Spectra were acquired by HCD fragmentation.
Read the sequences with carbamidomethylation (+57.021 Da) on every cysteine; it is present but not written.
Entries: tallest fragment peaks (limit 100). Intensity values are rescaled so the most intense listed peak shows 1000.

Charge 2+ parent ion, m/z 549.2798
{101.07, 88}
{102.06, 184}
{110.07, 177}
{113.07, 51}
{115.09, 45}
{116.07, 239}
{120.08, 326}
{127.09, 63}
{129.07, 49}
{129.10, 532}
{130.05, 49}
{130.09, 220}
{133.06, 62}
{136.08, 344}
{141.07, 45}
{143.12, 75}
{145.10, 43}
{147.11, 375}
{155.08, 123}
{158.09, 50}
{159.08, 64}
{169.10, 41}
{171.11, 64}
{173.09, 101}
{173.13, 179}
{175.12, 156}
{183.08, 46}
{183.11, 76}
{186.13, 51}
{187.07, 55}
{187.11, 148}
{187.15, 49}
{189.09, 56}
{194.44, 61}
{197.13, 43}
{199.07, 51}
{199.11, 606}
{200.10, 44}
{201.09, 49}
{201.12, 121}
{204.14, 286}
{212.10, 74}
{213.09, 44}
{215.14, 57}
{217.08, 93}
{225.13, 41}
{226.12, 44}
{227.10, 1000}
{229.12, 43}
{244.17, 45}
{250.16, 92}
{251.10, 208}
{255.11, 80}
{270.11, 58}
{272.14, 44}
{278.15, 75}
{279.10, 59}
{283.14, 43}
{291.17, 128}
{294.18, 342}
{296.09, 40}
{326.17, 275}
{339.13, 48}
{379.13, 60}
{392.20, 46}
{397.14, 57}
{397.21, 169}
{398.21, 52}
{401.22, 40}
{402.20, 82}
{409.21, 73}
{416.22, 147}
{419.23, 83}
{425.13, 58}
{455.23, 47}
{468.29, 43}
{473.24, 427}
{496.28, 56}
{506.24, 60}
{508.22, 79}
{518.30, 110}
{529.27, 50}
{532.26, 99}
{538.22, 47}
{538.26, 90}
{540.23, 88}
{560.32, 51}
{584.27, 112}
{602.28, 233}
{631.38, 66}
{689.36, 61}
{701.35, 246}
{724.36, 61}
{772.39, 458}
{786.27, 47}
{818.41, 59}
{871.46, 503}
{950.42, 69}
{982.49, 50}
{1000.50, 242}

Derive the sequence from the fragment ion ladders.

Precursor m/z = 549.2798, charge = 2+, neutral mass = 1096.545 Da.

The y series is read from the C-terminus and starts from water plus a proton (19.018):
y1 147.11: +128.09 = K
y2 204.14: +57.03 = G
y4 416.22: +212.08 = tentatively D + P, order unknown
y5 473.24: +57.02 = G
y6 602.28: +129.04 = E
y7 701.35: +99.07 = V
y8 772.39: +71.04 = A
y9 871.46: +99.07 = V
y10 1000.50: +129.04 = E
Delta mass, final y ion to intact peptide (MH+): 97.05 = P

Reading the b ions from the N-terminus, with a proton (1.007) as the start:
b2 227.10: +226.09 = tentatively E + P, order unknown
b3 326.17: +99.07 = V
b4 397.21: +71.04 = A
b5 496.28: +99.07 = V

Partial sequence: PEVAVEG{212.08}GK.

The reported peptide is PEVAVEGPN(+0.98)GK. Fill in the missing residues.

212.08: PN(+0.98), 212.080 by calculation
Its calculated mass is 1096.540 Da, and the precursor gives 1096.545.

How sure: 0.99
Fragment matches: 147.11 (y1+), 204.14 (y2+), 416.22 (y4+), 473.24 (y5+), 602.28 (y6+), 701.35 (y7+), 772.39 (y8+), 871.46 (y9+), 1000.50 (y10+), 227.10 (b2+), 326.17 (b3+), 397.21 (b4+), 496.28 (b5+), 129.10 (y1-H2O+), 130.09 (y1-NH3+), 186.13 (y2-H2O+), 187.11 (y2-NH3+), 398.21 (y4-H2O+), 584.27 (y6-H2O+), 982.49 (y10-H2O+), 199.11 (a2+), 468.29 (a5+), 127.09 (internal GP-CO), 143.12 (internal VA-CO), 155.08 (internal GP), 159.08 (internal EG-CO), 171.11 (internal VA), 187.07 (internal EG), 201.12 (internal EV-CO), 213.09 (internal PN(+0.98)), 229.12 (internal EV), 270.11 (internal GPN(+0.98)), 102.06 (imm(E))